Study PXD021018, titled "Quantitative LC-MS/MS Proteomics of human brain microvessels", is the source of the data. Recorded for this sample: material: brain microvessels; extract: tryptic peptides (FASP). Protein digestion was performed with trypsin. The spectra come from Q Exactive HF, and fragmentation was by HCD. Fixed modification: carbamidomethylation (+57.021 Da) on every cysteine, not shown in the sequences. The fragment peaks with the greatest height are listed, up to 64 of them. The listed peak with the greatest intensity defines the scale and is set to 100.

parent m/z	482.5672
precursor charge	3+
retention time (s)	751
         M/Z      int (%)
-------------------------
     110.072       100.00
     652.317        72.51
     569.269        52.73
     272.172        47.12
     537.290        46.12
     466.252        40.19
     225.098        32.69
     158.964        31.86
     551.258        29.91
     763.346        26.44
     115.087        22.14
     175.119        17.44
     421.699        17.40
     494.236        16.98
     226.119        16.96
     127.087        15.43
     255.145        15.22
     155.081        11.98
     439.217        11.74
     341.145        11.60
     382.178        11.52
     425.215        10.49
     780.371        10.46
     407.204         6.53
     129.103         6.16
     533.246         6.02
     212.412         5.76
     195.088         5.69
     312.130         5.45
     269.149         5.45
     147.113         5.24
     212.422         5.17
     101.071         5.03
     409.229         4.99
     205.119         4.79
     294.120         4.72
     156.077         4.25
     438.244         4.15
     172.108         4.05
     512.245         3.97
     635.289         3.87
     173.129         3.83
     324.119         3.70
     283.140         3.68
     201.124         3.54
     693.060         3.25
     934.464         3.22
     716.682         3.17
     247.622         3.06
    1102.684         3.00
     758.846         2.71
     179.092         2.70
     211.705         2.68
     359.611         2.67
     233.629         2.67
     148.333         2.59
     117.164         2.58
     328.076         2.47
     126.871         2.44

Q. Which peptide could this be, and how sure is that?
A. HSSLSGPQDAGHPR
Match confidence: 99%
Alternatives: n/a

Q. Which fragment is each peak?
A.
175.119 y1
272.172 y2
409.229 y3
205.119 y3^2
466.252 y4
233.629 y4^2
537.290 y5
269.149 y5^2
652.317 y6
780.371 y7
439.217 y8^2
225.098 b2
312.130 b3
425.215 b4
512.245 b5
569.269 b6
255.145 y2-17
635.289 y6-17
763.346 y7-17
382.178 y7-17^2
294.120 b3-18
407.204 b4-18
494.236 b5-18
247.622 b5-18^2
551.258 b6-18
127.087 internal GP-28
155.081 internal GP
173.129 internal SL-28
195.088 internal GH
201.124 internal SL
226.119 internal PQ
283.140 internal GPQ
341.145 internal PQD
101.071 Imm-Q
110.072 Imm-H

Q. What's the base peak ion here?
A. The ion at m/z 110.072 is Imm-H, corresponding to the immonium ion of histidine.

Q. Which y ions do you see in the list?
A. y1, y2, y3, y4, y5, y6, y7 and y8.

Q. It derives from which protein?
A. Laminin subunit gamma-3 (LAMC3, Q9Y6N6), residues 588 to 601.

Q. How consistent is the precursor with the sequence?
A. Theoretical m/z 482.5675; mass error -0.7 ppm.